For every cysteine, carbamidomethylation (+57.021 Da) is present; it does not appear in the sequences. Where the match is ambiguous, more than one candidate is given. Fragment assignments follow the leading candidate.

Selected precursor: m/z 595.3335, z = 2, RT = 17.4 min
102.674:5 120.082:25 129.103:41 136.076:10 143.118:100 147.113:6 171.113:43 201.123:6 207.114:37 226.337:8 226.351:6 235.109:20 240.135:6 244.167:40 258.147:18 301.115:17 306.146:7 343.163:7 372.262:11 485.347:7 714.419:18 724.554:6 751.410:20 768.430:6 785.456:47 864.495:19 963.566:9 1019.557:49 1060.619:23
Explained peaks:
120.082 → imm. F
129.103 → y1-H2O
143.118 → a2
147.113 → y1
171.113 → b2
207.114 → internal-SF-CO
235.109 → internal-SF
240.135 → b3-H2O
244.167 → y2
258.147 → b3
301.115 → internal-AND
306.146 → internal-SFA
343.163 → internal-NDL
372.262 → y3
485.347 → y4
714.419 → y6
768.430 → y7-NH3
785.456 → y7
1019.557 → y9
Candidates:
1. AVSFANDLKPK | confident
Chemical formula: C54H88N14O16 | Calculated monoisotopic mass: 1188.6503 Da | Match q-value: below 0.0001 | Taxon: Mus musculus | Order not fixed by the main ion series: A1-V2, N6-D7

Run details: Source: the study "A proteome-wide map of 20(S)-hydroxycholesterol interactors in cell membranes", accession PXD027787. Origin (species): Mus musculus. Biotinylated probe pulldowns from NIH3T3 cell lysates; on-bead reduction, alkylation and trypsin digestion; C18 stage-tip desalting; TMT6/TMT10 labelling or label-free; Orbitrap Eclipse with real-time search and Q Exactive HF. The sample: strain: NIH3T3; material: cell lysate; extract: biotinylated 20(S)-hydroxycholesterol probe pulldown. Proteins were subjected to digestion with trypsin. Note that fragmentation was by HCD.